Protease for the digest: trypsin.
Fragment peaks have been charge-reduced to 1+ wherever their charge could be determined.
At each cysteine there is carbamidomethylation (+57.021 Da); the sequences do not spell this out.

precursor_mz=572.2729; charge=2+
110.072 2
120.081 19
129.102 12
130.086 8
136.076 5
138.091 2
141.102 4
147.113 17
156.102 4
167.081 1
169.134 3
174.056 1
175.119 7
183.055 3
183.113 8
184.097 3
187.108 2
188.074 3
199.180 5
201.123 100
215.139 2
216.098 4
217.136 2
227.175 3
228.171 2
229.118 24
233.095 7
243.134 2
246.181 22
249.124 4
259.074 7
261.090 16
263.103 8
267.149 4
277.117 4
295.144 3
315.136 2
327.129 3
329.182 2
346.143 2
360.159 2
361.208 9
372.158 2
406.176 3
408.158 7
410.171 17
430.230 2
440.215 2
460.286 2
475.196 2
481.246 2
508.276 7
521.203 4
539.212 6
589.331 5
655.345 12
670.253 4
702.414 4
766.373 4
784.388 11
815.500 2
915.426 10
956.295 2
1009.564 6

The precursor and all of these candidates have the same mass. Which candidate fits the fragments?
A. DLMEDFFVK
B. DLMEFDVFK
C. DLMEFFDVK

C - DLMEFFDVK. Matches (b and y ions) = 7 for A, 7 for B and 9 for C.

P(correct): 99%
Fragment annotation:
120.081 → immonium F
129.102 → y1-H2O
130.086 → y1-NH3
147.113 → y1
201.123 → a2
228.171 → y2-H2O
229.118 → b2
233.095 → internal ME-CO
246.181 → y2
249.124 → internal EF-CO
261.090 → internal ME
263.103 → internal FD
267.149 → internal FF-CO
277.117 → internal EF
295.144 → internal FF
360.159 → b3
361.208 → y3
408.158 → internal MEF
410.171 → internal FFD
508.276 → y4
539.212 → internal EFFD
655.345 → y5
766.373 → y6-H2O
784.388 → y6
915.426 → y7